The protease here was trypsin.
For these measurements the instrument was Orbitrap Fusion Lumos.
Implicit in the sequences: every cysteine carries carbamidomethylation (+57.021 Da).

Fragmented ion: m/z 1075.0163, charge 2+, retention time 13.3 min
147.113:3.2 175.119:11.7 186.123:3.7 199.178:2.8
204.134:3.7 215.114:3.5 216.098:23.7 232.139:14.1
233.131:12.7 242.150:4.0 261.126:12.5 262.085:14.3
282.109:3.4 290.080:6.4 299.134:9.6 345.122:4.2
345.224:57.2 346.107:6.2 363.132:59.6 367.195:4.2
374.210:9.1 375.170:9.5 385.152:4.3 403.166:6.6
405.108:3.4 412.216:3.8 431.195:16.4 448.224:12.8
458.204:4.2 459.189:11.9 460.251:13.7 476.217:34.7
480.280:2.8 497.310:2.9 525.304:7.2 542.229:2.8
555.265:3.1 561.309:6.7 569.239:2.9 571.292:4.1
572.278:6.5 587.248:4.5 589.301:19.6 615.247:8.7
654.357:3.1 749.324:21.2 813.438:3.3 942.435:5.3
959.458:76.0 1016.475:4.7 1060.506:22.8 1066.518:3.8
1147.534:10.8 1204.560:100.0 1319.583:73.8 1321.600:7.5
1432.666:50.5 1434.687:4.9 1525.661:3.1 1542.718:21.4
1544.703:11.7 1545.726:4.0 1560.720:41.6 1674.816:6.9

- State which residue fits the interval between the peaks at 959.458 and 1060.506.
  gap=101.048; residue=threonine (T); residue mass=101.048

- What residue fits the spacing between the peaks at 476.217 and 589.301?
  Delta = 113.084; match: leucine or isoleucine (L/I) (residue mass 113.084).

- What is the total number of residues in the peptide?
  19 residues in total.

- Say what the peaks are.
  175.119: y1; 232.139: y2; 345.224: y3; 460.251: y4; 749.324: y6; 959.458: y8; 1060.506: y9; 1147.534: y10; 1204.560: y11; 1319.583: y12; 1432.666: y13; 216.098: b2; 363.132: b3; 476.217: b4; 589.301: b5; 1560.720: b14; 215.114: y2-NH3; 942.435: y8-NH3; 299.134: b3-CH4SO; 345.122: b3-H2O; 346.107: b3-NH3; 412.216: b4-CH4SO; 458.204: b4-H2O; 459.189: b4-NH3; 525.304: b5-CH4SO; 571.292: b5-H2O; 572.278: b5-NH3; 1542.718: b14-H2O; 448.224: a4; 561.309: a5; 233.131: internal M[Oxidation]L-CO; 242.150: internal LQ; 261.126: internal M[Oxidation]L; 262.085: internal NM[Oxidation]; 290.080: internal CE; 374.210: internal M[Oxidation]LL; 375.170: internal NM[Oxidation]L; 385.152: internal ICE-H2O; 403.166: internal ICE; 405.108: internal CED

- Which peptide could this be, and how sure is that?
  TNM[Oxidation]LLQLDGSTPICEDIGR (near certain, 99%)

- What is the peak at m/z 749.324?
  The peak at m/z 749.324 is assigned to y6, which represents the last 6 residues (CEDIGR), charge 1+.

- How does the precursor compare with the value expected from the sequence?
  The m/z calculates to 1075.0168, so the error is -0.5 ppm.

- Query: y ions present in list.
  y1, y2, y3, y4, y6, y8, y9, y10, y11, y12 and y13.

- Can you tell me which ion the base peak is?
  The m/z 1204.560 peak is y11, meaning the last 11 residues (GSTPICEDIGR), charge 1+.